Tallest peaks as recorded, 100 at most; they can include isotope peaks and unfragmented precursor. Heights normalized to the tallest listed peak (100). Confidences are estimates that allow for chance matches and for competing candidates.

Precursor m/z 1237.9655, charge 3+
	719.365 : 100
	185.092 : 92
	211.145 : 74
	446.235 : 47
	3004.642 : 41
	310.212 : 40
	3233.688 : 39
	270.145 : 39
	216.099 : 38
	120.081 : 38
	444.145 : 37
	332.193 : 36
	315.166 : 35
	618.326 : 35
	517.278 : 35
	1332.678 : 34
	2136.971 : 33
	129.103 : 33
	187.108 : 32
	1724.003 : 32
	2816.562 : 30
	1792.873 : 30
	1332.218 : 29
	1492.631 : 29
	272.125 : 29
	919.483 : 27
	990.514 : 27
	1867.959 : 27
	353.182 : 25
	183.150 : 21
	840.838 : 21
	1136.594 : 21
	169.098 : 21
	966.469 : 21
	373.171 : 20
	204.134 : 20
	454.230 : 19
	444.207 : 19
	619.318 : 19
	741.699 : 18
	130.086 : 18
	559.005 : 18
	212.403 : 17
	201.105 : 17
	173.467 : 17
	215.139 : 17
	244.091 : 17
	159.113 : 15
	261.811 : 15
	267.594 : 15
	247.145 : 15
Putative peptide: VSTTTSQTNEPLVVFELDKEGADIFATVTTANQGK [90%]
Chemical formula: C161H259N41O59
Calculated mass: 3710.8527 Da
Precursor error: +5.9 ppm
Intensity explained: 44%
Bond coverage: 10 of 34
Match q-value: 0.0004
Protein: Protein translocase subunit SecD (secD, A0AA87NUB8)
Location: 309-343
Ion assignments: y2 204.134, y3 332.193, y4 446.235, y5 517.278, y6 618.326, y7 719.365, y9 919.483, y10 990.514, y25^2 1332.218, b2 187.108, y1-H2O 129.103, y1-NH3 130.086, y3-NH3 315.166, b2-H2O 169.098, b3-H2O 270.145, a2 159.113, int(GAD) 244.091, int(PLV) 310.212, int(DKE) 373.171, int(NEPL) 454.230, imm(F) 120.081

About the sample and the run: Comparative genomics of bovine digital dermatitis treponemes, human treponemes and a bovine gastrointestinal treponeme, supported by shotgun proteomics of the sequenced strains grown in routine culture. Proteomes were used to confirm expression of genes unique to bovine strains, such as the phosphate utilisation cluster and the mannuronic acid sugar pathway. The sample: material: cell pellet. Enzyme used for proteolysis: trypsin. Recorded on Q Exactive.